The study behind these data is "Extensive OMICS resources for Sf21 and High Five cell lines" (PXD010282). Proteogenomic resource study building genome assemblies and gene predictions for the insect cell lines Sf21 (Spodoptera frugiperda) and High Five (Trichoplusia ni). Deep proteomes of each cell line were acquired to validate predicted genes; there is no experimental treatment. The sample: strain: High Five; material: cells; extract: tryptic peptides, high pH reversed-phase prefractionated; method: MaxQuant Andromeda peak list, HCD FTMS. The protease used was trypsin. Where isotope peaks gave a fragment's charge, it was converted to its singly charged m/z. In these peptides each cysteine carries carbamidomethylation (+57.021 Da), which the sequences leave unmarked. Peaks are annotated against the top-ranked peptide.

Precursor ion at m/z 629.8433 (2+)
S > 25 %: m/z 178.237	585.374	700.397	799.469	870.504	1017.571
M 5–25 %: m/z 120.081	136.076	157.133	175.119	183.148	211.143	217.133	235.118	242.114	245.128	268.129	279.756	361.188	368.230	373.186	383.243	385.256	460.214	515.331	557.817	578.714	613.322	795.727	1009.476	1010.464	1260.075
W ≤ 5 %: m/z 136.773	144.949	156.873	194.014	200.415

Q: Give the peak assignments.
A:
m/z 175.12: y1
m/z 385.26: y3
m/z 585.37: y5
m/z 700.40: y6
m/z 799.47: y7
m/z 870.50: y8
m/z 1017.57: y9
m/z 557.82: y10++
m/z 242.11: b3
m/z 460.21: b5
m/z 368.23: y3-NH3
m/z 183.15: internal LP-CO
m/z 211.14: internal LP
m/z 217.13: internal PF-CO
m/z 245.13: internal PF
m/z 373.19: internal GPFA
m/z 120.08: Imm-F

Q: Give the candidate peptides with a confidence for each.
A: SGPFAVDSLPLR
P(correct): 0.99
Close rivals: none close

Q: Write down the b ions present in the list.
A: b3 and b5.

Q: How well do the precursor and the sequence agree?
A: The mass error is +0.2 ppm, as the calculated m/z is 629.8431.

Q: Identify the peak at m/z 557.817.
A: The identity of the m/z 557.817 peak is y10++: the last 10 residues (PFAVDSLPLR), charge 2+.

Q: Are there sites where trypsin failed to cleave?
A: No, none.